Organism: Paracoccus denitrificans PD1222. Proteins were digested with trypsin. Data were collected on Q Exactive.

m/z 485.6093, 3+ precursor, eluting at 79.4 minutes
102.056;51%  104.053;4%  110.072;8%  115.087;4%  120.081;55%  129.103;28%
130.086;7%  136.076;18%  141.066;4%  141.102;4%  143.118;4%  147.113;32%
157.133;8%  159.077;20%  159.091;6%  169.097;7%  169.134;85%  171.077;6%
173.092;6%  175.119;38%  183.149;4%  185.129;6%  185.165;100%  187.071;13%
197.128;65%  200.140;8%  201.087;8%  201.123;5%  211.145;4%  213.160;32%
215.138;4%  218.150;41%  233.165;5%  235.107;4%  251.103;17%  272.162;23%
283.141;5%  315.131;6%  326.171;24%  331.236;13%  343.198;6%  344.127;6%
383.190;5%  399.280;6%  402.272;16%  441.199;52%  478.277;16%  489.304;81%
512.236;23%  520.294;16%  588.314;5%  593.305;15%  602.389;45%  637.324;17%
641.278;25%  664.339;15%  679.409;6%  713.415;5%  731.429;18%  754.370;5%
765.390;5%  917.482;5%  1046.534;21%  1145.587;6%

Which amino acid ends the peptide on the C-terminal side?
Lysine [K].

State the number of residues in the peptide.
Its length is 14 residues.

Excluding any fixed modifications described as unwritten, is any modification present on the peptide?
No, none to report.

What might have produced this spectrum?
VLPVEDAEISALAK (prob. 0.99)

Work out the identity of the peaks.
immonium E 102.056 | y1-H2O 129.103 | y1-NH3 130.086 | y1 147.113 | a2 185.165 | y2-H2O 200.140 | y2-NH3 201.123 | b2 213.160 | y2 218.150 | internal ISA 272.162 | internal PVE 326.171 | y3 331.236 | internal SALA 343.198 | y4 402.272 | internal PVED 441.199 | y5 489.304 | internal PVEDA 512.236 | y6 602.389 | internal PVEDAE 641.278 | y7-H2O 713.415 | y7 731.429 | y10 1046.534

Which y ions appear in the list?
y1, y2, y3, y4, y5, y6, y7 and y10.

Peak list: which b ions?
b2.

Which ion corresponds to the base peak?
The peak at m/z 185.165 is assigned to a2, which represents the first 2 residues (VL), charge 1+, minus CO.